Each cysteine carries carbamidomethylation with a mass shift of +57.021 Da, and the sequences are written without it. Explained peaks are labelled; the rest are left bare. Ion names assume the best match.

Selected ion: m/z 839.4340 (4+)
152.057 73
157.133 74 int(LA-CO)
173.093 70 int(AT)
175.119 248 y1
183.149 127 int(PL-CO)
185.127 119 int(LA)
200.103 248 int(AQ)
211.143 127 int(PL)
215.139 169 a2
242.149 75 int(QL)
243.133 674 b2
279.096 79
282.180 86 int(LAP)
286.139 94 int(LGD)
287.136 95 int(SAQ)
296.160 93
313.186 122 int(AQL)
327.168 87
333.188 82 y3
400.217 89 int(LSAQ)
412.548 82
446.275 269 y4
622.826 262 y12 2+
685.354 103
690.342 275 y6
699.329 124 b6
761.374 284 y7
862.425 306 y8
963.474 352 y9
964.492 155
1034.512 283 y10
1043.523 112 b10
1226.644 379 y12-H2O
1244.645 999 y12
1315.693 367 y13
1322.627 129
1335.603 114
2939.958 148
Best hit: IEMPDISGLSAQLGDLSAQLAPLATTAEDLSAR
Chance of being right: 90%
Mods: none
Calculated mass: 3353.7025 Da
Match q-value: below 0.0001
Protein: Mitochondrial inner membrane protein (SPO3852, Q5LLR9)
Position in protein: 189-221
Organism: Ruegeria pomeroyi
Observed mass: 3353.707 Da
Residues the ladder does not order: I1-E2, M3-I6, S7-S10, A11-L20, P22-L23, E28-D29, S31-A32

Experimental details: The study's record names Alteromonas macleodii and Ruegeria pomeroyi DSS-3. The sample: strain: DSS-3; material: cells; medium: acetate. Protease: trypsin. The experiment used Orbitrap Fusion as its mass spectrometer.